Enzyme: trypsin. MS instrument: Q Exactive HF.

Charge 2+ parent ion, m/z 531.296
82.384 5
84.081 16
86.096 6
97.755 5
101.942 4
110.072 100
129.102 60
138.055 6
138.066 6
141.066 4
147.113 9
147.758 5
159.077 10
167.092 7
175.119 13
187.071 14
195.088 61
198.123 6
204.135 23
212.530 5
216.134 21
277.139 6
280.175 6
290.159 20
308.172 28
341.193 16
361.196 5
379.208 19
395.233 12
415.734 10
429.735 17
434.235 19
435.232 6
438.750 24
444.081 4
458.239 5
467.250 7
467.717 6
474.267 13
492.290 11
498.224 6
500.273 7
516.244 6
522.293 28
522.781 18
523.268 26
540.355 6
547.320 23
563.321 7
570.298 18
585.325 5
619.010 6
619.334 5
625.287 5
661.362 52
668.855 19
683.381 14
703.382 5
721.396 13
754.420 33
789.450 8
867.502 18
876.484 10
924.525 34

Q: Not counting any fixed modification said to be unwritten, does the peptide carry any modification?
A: No modification to report.

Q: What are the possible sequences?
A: HGIAIAGTHGK
Assignment confidence: very strong

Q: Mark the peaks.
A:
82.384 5 unassigned
84.081 16 imm. K-17
86.096 6 imm. L/I
97.755 5 unassigned
101.942 4 unassigned
110.072 100 imm. H
129.102 60 y1-18
138.055 6 unassigned
138.066 6 unassigned
141.066 4 int(GT-18)
147.113 9 y1
147.758 5 unassigned
159.077 10 int(GT)
167.092 7 a2
175.119 13 unassigned
187.071 14 unassigned
195.088 61 b2
198.123 6 unassigned
204.135 23 y2
212.530 5 unassigned
216.134 21 unassigned
277.139 6 y6-17^2
280.175 6 a3
290.159 20 b3-18
308.172 28 b3
341.193 16 y3
361.196 5 unassigned
379.208 19 b4
395.233 12 unassigned
415.734 10 unassigned
429.735 17 b9^2
434.235 19 unassigned
435.232 6 unassigned
438.750 24 unassigned
444.081 4 unassigned
458.239 5 b10^2
467.250 7 unassigned
467.717 6 unassigned
474.267 13 unassigned
492.290 11 b5
498.224 6 unassigned
500.273 7 unassigned
516.244 6 unassigned
522.293 28 precursor-18^2
522.781 18 precursor-17^2
523.268 26 unassigned
540.355 6 unassigned
547.320 23 unassigned
563.321 7 unassigned
570.298 18 y6
585.325 5 unassigned
619.010 6 unassigned
619.334 5 unassigned
625.287 5 unassigned
661.362 52 unassigned
668.855 19 unassigned
683.381 14 y7
703.382 5 b8-18
721.396 13 b8
754.420 33 y8
789.450 8 unassigned
867.502 18 y9
876.484 10 unassigned
924.525 34 y10

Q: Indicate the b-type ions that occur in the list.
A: b2, b3, b4, b5, b8, b9 and b10.

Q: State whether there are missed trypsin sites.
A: No.